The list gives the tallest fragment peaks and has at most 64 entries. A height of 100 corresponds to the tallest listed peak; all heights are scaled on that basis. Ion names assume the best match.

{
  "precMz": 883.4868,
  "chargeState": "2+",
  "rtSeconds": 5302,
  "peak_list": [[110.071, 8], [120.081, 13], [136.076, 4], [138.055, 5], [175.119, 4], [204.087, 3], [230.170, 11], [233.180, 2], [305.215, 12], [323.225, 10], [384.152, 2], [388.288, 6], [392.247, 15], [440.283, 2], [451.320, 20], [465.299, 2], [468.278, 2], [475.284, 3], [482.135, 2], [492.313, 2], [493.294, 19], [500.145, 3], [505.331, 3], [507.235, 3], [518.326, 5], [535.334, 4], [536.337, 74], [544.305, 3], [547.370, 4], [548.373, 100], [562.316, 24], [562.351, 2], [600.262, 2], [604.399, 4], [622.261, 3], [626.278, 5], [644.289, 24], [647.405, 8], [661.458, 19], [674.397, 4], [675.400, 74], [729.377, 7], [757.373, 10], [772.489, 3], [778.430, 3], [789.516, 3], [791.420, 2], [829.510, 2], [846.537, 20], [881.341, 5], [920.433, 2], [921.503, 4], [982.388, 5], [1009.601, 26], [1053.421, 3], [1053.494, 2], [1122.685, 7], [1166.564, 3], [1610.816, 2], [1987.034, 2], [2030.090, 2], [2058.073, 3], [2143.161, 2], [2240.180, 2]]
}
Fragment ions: 451.320 y1, 548.373 y2, 661.458 y3, 789.516 y4, 846.537 y5, 1009.601 y6, 1122.685 y7, 392.247 b1, 493.294 b2, 644.289 b3, 757.373 b4, 920.433 b5, 772.489 y4-NH3, 829.510 y5-NH3, 475.284 b2-H2O, 626.278 b3-H2O, 465.299 a2, 729.377 a4, 136.076 immonium Y, 305.215 whole tag
Leading candidate: (tmtpro)-STC(triox)LYGQLPK(tmtpro)
Confidence: 90%
Other contenders: none found
Modified residues: a TMTpro tag on the N-terminus, trioxidation on C3 and a TMTpro tag on K10
Formula: C65[13C]14H130N14[15N]4O24S
Monoisotopic mass: 1764.9577 Da
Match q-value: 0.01
Precursor neutral mass: 1764.959 Da

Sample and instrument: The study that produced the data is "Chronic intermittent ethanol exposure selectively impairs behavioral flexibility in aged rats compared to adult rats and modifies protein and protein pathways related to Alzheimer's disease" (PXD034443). Taxonomy: Rattus norvegicus. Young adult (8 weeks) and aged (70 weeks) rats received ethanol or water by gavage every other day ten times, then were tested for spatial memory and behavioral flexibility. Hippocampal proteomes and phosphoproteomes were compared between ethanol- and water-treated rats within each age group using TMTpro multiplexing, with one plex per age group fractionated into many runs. The peptides result from digestion with trypsin. Mass spectrometer: Q Exactive HF.